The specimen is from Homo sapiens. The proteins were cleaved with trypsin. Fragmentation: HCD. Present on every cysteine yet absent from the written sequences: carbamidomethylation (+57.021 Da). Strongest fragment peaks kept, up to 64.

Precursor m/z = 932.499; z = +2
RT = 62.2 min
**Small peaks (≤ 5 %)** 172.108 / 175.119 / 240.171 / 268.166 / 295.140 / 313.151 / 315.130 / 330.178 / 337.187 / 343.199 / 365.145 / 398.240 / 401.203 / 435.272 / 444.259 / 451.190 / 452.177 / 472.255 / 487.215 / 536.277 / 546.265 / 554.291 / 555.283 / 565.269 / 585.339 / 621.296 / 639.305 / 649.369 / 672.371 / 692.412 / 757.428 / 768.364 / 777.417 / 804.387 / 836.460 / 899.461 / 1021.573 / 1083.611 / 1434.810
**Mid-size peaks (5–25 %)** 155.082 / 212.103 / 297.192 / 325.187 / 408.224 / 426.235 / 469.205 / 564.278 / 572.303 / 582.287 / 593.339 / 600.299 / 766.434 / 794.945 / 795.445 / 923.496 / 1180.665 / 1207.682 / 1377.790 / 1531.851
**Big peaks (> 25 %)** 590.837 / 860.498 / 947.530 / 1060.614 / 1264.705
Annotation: 175.119 (y1) | 435.272 (y3) | 593.339 (y5) | 692.412 (y6) | 860.498 (y8) | 947.530 (y9) | 1060.614 (y10) | 1207.682 (y11) | 1264.705 (y12) | 1377.790 (y13) | 1434.810 (y14) | 1531.851 (y15) | 766.434 (y15(2+)) | 794.945 (y16(2+)) | 487.215 (b6) | 600.299 (b7) | 804.387 (b9) | 757.428 (y15-H2O(2+)) | 836.460 (y17-H2O(2+)) | 315.130 (b4-H2O) | 469.205 (b6-H2O) | 582.287 (b7-H2O) | 639.305 (b8-H2O) | 899.461 (b10-H2O) | 572.303 (a7) | 923.496 (parent-H2O(2+)) | 155.082 (int(GP)) | 212.103 (int(GPG)) | 268.166 (int(PGI)) | 313.151 (int(TGPG)) | 325.187 (int(GPGI)) | 426.235 (int(PAVGT)) | 472.255 (int(PGIGF)) | 585.339 (int(PGIGFL)) | 795.445 (y16(2+) iso1)
Peptide call: SSTGPGIGFLSPAVGTLFR
ID confidence: almost certain, 99%
Lower-ranked matches: nothing close
Modified residues: none
Molecular formula: C85H134N22O25
Calculated mass: 1862.9890 Da
Share of listed intensity explained: 74%
Backbone bonds with an ion: 13 of 18
Stretches of unproven order: S1-T3, P12-A13, G15-T16, L17-F18